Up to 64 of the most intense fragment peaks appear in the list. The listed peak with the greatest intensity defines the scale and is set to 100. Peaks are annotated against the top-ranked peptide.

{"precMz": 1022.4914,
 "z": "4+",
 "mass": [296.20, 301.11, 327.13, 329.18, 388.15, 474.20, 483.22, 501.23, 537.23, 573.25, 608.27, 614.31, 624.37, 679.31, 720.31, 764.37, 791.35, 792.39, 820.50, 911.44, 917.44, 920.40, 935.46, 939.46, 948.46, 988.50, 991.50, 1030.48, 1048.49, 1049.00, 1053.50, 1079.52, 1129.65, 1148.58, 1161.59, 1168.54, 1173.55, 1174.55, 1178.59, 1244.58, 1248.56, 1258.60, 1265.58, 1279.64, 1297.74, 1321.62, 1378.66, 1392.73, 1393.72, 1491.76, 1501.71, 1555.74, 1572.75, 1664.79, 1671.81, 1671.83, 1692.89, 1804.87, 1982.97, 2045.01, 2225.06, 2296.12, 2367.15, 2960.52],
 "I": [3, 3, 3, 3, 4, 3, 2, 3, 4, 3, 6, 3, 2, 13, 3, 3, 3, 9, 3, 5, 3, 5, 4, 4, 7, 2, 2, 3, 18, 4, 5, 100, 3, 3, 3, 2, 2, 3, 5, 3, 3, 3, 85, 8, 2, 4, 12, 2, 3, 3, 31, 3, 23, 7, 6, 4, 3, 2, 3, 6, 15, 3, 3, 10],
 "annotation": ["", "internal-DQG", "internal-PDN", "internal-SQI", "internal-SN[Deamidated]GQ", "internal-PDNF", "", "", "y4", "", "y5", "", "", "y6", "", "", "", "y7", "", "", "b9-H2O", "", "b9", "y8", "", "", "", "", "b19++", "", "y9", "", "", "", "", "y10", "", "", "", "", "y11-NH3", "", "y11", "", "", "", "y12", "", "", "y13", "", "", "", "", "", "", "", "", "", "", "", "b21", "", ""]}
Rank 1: AYSGSQIDILIDQGKDDEFLSN[Deamidated]GQLLPDNFIAAC[Carbamidomethyl]TEK
Assignment confidence: 80%
Other contenders: none found

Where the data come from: Source organism: Mus musculus. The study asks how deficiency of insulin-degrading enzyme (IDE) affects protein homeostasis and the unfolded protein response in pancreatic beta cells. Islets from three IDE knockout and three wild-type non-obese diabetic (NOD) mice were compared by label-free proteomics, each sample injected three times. Sample conditions: strain: NOD; material: pancreatic islets. The proteins underwent trypsin digestion. Instrument used: timsTOF. These are deconvoluted peaks, so an ion of higher charge, the precursor included, can appear at its 1+ m/z.